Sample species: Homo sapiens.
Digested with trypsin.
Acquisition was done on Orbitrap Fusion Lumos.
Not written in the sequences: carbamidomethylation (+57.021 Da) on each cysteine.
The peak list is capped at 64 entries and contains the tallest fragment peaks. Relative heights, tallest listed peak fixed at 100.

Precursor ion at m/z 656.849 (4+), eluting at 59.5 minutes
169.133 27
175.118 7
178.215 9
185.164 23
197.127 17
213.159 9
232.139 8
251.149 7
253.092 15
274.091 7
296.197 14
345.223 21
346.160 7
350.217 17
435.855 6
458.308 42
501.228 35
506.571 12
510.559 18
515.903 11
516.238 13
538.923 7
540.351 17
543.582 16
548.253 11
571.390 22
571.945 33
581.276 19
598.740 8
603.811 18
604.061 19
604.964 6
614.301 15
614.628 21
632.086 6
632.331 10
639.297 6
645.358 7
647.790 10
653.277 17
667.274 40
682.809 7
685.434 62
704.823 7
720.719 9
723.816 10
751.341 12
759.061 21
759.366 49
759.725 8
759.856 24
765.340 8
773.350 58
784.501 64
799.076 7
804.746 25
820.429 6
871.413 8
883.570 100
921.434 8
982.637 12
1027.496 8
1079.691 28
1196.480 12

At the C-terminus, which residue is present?
Arginine, R.

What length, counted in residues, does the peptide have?
Its length is 23 residues.

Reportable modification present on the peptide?
Negative.

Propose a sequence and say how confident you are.
VLHDAQQQCRDGHPVVVNILIGR
Probability correct: 99%

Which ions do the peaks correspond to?
* 169.133 = PV-CO internal
* 175.118 = y1
* 185.164 = a2
* 197.127 = PV internal
* 213.159 = b2
* 232.139 = y2
* 251.149 = LH internal
* 253.092 = HD internal
* 296.197 = PVV internal
* 345.223 = y3
* 350.217 = b3
* 458.308 = y4
* 515.903 = b13³⁺
* 516.238 = b13³⁺ 13C
* 540.351 = y10²⁺
* 548.253 = b14³⁺
* 571.390 = y5
* 581.276 = b15³⁺
* 603.811 = y21⁴⁺
* 604.061 = y21⁴⁺ 13C
* 614.301 = b16³⁺
* 632.086 = y22⁴⁺
* 685.434 = y6
* 704.823 = b12²⁺
* 720.719 = y19³⁺
* 759.061 = y20³⁺
* 773.350 = b13²⁺
* 784.501 = y7
* 804.746 = y21³⁺
* 871.413 = b15²⁺
* 883.570 = y8
* 982.637 = y9
* 1027.496 = b18²⁺
* 1079.691 = y10